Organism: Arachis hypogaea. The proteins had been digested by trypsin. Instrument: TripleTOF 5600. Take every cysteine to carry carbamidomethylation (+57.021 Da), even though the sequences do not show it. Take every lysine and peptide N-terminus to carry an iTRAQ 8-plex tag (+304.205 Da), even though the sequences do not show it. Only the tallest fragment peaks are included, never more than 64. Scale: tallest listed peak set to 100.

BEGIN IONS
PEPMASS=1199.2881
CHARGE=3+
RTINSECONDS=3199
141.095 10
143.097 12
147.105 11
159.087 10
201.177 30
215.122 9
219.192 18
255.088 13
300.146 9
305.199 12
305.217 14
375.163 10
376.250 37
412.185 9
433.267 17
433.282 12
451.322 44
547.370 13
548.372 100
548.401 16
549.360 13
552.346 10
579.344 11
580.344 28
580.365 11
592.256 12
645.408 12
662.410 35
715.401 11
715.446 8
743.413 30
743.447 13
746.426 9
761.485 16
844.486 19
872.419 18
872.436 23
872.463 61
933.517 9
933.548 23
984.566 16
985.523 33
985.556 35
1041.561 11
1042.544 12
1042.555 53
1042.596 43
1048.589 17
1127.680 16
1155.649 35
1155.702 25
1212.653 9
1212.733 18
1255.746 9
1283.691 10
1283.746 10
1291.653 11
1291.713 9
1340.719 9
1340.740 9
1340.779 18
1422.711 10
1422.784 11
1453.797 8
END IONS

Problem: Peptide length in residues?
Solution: Number of residues: 29.

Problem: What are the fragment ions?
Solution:
m/z 376.25: b1
m/z 433.27: b2
m/z 451.32: y1
m/z 548.37: y2
m/z 552.35: a3
m/z 580.34: b3
m/z 662.41: y3
m/z 743.41: b4
m/z 761.49: y4
m/z 872.44: b5
m/z 933.52: y6
m/z 985.52: b6
m/z 1042.56: b7
m/z 1155.65: b8
m/z 1212.65: b9
m/z 1283.69: b10
m/z 1291.65: y9
m/z 1340.72: b11
m/z 1422.71: y10
m/z 1453.80: b12

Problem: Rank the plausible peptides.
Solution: AGFYEIGIGAGLESMSTNAMGWDGDVNPK
Confidence in the match: 0.99

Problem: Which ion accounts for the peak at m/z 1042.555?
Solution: At m/z 1042.555: b7, corresponding to the first 7 residues (AGFYEIG), charge 1+.

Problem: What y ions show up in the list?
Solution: y1, y2, y3, y4, y6, y9 and y10.